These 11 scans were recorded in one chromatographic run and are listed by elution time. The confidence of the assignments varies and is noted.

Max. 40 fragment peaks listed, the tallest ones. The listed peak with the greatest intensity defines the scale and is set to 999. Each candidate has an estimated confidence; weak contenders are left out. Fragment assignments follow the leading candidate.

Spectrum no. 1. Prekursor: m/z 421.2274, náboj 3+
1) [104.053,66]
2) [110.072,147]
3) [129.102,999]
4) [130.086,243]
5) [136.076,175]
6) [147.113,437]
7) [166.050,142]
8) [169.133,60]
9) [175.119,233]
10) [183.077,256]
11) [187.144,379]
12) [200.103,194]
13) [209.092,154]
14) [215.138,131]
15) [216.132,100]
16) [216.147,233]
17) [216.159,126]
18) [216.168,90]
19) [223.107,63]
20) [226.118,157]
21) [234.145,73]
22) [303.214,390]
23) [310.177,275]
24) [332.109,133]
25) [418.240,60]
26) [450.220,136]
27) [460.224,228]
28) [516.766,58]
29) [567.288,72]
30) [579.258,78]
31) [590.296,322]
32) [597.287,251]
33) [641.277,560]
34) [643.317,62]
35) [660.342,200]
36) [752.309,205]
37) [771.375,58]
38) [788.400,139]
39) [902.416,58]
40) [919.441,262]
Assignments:
175.119  y1+
303.214  y2+
418.240  y3+
660.342  y5+
788.400  y6+
919.441  y7+
460.224  y7++
516.766  y8++
567.288  y9++
643.317  y5-NH3+
771.375  y6-NH3+
902.416  y7-NH3+
104.053  imm M
ID: KTIMQNQDKR
Probability: 0.99
Other contenders: -
Intensity explained: 24% | Order not shown by the fragments: N6-Q7

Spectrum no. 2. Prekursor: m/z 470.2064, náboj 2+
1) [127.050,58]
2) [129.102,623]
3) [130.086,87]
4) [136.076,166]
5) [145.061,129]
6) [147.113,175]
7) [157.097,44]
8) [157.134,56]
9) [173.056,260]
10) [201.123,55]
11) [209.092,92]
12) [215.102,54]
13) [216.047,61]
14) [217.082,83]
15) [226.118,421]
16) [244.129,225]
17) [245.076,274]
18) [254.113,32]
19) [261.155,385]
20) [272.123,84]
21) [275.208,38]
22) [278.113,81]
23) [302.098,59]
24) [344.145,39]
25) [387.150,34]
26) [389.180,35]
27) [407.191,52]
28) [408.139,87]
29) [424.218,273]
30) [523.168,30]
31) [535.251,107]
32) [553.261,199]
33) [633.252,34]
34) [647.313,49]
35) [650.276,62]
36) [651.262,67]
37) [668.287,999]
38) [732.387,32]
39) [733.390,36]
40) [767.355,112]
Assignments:
147.113  y1+
261.155  y2+
424.218  y3+
553.261  y4+
668.287  y5+
767.355  y6+
173.056  b2+
272.123  b3+
387.150  b4+
129.102  y1-H2O+
130.086  y1-NH3+
407.191  y3-NH3+
535.251  y4-H2O+
650.276  y5-H2O+
651.262  y5-NH3+
254.113  b3-H2O+
145.061  a2+
244.129  a3+
157.097  internal-GV
215.102  internal-VD
217.082  internal-DE-CO
245.076  internal-DE
278.113  internal-YN
344.145  internal-VDE
408.139  internal-DEY
136.076  imm Y
ID: DGVDEYNK
Probability: 0.99
Other contenders: -
Intensity explained: 82% | Order not shown by the fragments: D1-G2

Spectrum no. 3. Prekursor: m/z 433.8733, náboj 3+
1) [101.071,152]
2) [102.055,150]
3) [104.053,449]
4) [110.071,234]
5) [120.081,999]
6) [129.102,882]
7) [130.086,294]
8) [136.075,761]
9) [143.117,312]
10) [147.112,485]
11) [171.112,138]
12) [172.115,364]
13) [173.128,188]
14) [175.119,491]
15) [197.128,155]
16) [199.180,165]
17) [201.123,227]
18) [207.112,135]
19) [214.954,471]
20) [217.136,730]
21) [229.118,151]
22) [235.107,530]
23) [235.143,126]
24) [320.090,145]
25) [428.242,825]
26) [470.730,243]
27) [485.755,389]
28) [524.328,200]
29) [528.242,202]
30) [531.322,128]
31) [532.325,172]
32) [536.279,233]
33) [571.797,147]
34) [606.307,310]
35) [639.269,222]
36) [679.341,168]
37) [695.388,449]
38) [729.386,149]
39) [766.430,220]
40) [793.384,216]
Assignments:
147.112  y1+
679.341  y5+
793.384  y6+
470.730  y7++
528.242  y8++
129.102  y1-H2O+
130.086  y1-NH3+
729.386  y6-CH4SO+
217.136  a2+
101.071  imm Q
102.055  imm E
104.053  imm M
120.081  imm F
ID: MLDFNEQM[Oxidation]KK
Probability: 0.99
Other contenders: -
Intensity explained: 39% | Order not shown by the fragments: M1-L2, E6-K9

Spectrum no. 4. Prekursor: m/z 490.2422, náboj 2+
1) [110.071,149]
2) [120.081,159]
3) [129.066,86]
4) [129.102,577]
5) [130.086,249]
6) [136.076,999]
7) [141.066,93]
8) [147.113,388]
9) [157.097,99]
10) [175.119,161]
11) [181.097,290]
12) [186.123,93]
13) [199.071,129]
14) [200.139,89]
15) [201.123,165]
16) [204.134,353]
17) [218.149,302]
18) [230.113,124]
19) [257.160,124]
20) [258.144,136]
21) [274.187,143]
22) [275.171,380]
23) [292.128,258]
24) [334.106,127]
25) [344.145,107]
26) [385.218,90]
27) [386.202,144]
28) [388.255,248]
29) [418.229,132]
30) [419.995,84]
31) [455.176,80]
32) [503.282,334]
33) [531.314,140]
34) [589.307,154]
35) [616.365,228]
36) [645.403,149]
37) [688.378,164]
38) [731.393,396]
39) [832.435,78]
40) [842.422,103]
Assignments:
147.113  y1+
204.134  y2+
275.171  y3+
388.255  y4+
503.282  y5+
616.365  y6+
731.393  y7+
832.435  y8+
129.102  y1-H2O+
130.086  y1-NH3+
186.123  y2-H2O+
257.160  y3-H2O+
258.144  y3-NH3+
344.145  internal-DLD
ID: M[Oxidation]TDLDLAGK
Probability: 0.90
Other contenders: M[Oxidation]TDIDLAGK (confidence 0.10)
Mass alone cannot separate the I and L versions.
Intensity explained: 44% | Order not shown by the fragments: none

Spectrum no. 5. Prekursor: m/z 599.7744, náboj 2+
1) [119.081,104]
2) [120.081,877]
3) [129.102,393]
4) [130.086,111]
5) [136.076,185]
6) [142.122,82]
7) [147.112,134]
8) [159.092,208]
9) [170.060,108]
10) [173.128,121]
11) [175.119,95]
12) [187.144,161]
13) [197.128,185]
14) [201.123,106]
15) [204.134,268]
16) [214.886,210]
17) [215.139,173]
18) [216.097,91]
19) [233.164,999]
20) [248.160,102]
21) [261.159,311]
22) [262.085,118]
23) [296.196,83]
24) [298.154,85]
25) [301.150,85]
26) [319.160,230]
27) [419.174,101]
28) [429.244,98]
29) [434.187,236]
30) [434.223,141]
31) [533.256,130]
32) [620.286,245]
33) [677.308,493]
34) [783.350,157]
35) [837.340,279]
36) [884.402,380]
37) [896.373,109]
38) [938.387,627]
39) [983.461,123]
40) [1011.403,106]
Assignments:
147.112  y1+
204.134  y2+
319.160  y3+
434.187  y4+
533.256  y5+
620.286  y6+
677.308  y7+
837.340  y8+
419.174  y8++
938.387  y9+
261.159  b2+
129.102  y1-H2O+
130.086  y1-NH3+
301.150  y3-H2O+
233.164  a2+
187.144  internal-LT-CO
197.128  internal-LT-H2O
215.139  internal-LT
262.085  internal-TC[Carbamidomethyl]
120.081  imm F
ID: FLTC[Carbamidomethyl]GSVDDGK
Probability: 0.55
Other contenders: FITC[Carbamidomethyl]GSVDDGK (confidence 0.40)
Mass alone cannot separate the I and L versions.

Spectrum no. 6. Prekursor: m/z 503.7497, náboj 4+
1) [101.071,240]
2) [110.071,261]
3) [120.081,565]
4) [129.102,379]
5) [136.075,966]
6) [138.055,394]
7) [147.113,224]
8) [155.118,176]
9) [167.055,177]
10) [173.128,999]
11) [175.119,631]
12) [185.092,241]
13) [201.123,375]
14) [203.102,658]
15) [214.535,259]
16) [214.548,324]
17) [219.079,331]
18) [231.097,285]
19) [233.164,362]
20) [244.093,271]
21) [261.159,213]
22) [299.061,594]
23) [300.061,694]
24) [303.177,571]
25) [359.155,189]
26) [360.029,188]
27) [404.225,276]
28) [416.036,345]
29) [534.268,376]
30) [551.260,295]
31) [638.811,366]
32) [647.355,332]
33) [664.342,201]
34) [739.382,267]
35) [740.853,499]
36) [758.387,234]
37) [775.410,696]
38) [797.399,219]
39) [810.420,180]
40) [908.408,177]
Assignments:
175.119  y1+
739.382  y6+
810.420  y7+
638.811  y12++
740.853  y14++
797.399  y15++
201.123  b2+
173.128  a2+
101.071  imm Q
110.071  imm H
120.081  imm F
ID: TVAM[Oxidation]IGFGSQGHAHAENLR
Probability: 0.90
Other contenders: -
Intensity explained: 31% | Order not shown by the fragments: T1-V2, A3-M4, G6-F7, G8-H12, H14-L18

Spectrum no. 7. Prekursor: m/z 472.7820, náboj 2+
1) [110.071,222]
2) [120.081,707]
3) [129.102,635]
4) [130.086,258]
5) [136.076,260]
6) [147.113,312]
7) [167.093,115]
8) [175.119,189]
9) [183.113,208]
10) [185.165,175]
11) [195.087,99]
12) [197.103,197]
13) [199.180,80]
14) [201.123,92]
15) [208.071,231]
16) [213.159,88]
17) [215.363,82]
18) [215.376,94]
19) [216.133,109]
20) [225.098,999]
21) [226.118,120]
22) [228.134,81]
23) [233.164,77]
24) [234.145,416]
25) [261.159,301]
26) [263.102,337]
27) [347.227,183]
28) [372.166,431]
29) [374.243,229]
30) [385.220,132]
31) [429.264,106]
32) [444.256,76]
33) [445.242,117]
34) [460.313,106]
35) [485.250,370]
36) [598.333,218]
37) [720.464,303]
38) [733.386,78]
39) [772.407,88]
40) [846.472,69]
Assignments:
147.113  y1+
234.145  y2+
347.227  y3+
460.313  y4+
720.464  y6+
429.264  y7++
225.098  b2+
372.166  b3+
485.250  b4+
598.333  b5+
129.102  y1-H2O+
130.086  y1-NH3+
216.133  y2-H2O+
197.103  a2+
183.113  internal-IS-H2O
201.123  internal-IS
233.164  internal-FL-CO
261.159  internal-FL
374.243  internal-FLI
110.071  imm H
120.081  imm F
ID: SHFLIISK
Probability: 0.99
Other contenders: -
Intensity explained: 72% | Order not shown by the fragments: none

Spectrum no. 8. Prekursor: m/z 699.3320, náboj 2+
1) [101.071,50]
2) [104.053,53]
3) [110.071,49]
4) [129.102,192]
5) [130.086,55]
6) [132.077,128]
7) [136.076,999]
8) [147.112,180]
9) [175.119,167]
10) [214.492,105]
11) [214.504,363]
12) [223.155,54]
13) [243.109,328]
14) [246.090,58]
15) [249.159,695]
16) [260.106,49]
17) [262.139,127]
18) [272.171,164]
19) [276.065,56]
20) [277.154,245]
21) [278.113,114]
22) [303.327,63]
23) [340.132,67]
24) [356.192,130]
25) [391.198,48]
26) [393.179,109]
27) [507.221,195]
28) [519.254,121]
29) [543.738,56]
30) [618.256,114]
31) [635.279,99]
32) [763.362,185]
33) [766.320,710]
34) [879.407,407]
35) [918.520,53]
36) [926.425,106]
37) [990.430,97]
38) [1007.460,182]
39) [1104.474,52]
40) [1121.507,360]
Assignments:
147.112  y1+
262.139  y2+
393.179  y3+
507.221  y4+
635.279  y5+
766.320  y6+
879.407  y7+
1007.460  y8+
1121.507  y9+
277.154  b2+
391.198  b3+
519.254  b4+
129.102  y1-H2O+
130.086  y1-NH3+
618.256  y5-NH3+
990.430  y8-NH3+
1104.474  y9-NH3+
249.159  a2+
243.109  internal-NQ
246.090  internal-NM
260.106  internal-MQ
278.113  internal-YN
356.192  internal-NQL
101.071  imm Q
104.053  imm M
136.076  imm Y
ID: LYNQLMQNMDK
Probability: 0.99
Other contenders: -
Intensity explained: 78% | Order not shown by the fragments: L1-Y2

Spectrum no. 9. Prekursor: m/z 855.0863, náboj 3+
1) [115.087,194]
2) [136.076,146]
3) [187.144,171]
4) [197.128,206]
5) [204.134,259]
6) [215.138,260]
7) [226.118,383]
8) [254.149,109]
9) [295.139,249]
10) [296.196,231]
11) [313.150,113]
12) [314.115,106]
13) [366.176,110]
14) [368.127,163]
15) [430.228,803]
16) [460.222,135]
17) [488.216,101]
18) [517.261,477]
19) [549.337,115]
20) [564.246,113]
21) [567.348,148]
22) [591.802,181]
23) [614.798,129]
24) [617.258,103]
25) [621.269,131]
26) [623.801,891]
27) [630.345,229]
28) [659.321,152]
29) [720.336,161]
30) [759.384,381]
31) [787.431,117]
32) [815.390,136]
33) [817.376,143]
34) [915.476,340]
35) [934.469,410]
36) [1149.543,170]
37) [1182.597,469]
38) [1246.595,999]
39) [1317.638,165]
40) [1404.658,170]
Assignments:
204.134  y2+
430.228  y4+
517.261  y5+
630.345  y6+
759.384  y7+
915.476  y9+
1149.543  y11+
623.801  y12++
659.321  y13++
1404.658  y14+
815.390  y16++
215.138  b2+
567.348  b6+
787.431  b8+
934.469  b9+
1317.638  b13+
1182.597  y12-CH4SO+
591.802  y12-CH4SO++
614.798  y12-H2O++
197.128  b2-H2O+
296.196  b3-H2O+
549.337  b6-H2O+
187.144  a2+
226.118  internal-PQ
254.149  internal-VGP
295.139  internal-PQS-H2O
313.150  internal-PQS
368.127  internal-GYM[Oxidation]
488.216  internal-PSM[Oxidation]GV
564.246  internal-PVGYM[Oxidation]
617.258  internal-PSM[Oxidation]GVE
136.076  imm Y
ID: ITVGPVGYM[Oxidation]PQSAPSM[Oxidation]GVELSPEGK
Probability: 0.99
Other contenders: -
Intensity explained: 80% | Order not shown by the fragments: I1-T2, V3-V6, G7-Y8, P10-Q11, S15-M16, G17-V18, P22-E23, G24-K25

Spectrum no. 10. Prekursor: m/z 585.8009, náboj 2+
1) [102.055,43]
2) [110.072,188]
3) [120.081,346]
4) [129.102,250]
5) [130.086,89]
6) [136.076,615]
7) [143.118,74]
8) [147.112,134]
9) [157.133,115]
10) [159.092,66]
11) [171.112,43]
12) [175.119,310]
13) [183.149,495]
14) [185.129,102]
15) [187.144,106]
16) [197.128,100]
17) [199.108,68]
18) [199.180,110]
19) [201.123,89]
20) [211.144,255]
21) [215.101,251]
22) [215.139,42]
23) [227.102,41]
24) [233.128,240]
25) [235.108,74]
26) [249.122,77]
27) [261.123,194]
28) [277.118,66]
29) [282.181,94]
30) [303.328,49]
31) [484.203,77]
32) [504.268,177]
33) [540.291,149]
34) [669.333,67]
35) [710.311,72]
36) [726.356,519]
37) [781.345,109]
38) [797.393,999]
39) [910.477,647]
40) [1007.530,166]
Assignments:
175.119  y1+
540.291  y4+
669.333  y5+
726.356  y6+
797.393  y7+
910.477  y8+
1007.530  y9+
504.268  y9++
261.123  b2+
233.128  a2+
157.133  internal-LA-CO
183.149  internal-PL-CO
185.129  internal-LA
211.144  internal-PL
249.122  internal-EF-CO
277.118  internal-EF
282.181  internal-PLA
102.055  imm E
120.081  imm F
136.076  imm Y
ID: YPLAGEFAFR
Probability: 0.99
Other contenders: -
Intensity explained: 74% | Order not shown by the fragments: F7-F9

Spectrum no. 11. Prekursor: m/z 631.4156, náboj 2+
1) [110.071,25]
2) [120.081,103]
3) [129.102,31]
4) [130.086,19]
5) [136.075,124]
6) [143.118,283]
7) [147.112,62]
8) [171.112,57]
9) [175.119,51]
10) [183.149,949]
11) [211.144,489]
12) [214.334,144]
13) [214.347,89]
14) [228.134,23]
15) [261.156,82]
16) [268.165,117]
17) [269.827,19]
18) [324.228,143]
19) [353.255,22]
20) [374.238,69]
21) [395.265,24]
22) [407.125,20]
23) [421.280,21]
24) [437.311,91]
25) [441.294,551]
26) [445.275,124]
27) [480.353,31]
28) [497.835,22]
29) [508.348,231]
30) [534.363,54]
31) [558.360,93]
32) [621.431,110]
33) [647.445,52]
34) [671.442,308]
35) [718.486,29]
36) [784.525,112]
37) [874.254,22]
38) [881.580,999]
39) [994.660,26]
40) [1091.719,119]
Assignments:
147.112  y1+
261.156  y2+
374.238  y3+
445.275  y4+
558.360  y5+
671.442  y6+
784.525  y7+
881.580  y8+
441.294  y8++
994.660  y9+
497.835  y9++
1091.719  y10+
171.112  b2+
268.165  b3+
129.102  y1-H2O+
130.086  y1-NH3+
143.118  a2+
183.149  internal-IP-CO
211.144  internal-IP
228.134  internal-IN
324.228  internal-IPL
421.280  internal-IPLP
437.311  internal-LPLL
508.348  internal-PLLIA
534.363  internal-PLPLL
621.431  internal-PLLIAI
647.445  internal-PLPLLI
ID: GIPLPLLIAINK
Probability: 0.99
Other contenders: -
Intensity explained: 88% | Order not shown by the fragments: G1-I2

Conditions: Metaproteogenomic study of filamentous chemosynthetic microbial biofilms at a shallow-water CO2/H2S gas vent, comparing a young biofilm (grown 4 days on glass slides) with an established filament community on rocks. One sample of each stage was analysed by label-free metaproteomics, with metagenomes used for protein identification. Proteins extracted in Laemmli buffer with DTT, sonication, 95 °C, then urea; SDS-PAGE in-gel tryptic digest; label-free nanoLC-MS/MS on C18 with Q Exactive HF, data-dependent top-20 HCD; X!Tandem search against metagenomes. The sample: organism: microbial mat metagenome (Epsilon- and Gammaproteobacteria); material: filamentous microbial biofilm; setting: shallow-water marine gas vent, about 3 m depth; extract: total protein, Laemmli buffer and urea, in-gel trypsin digest; method: label-free nanoLC-MS/MS, C18, Q Exactive HF, data-dependent acquisition. The proteins were cleaved with trypsin.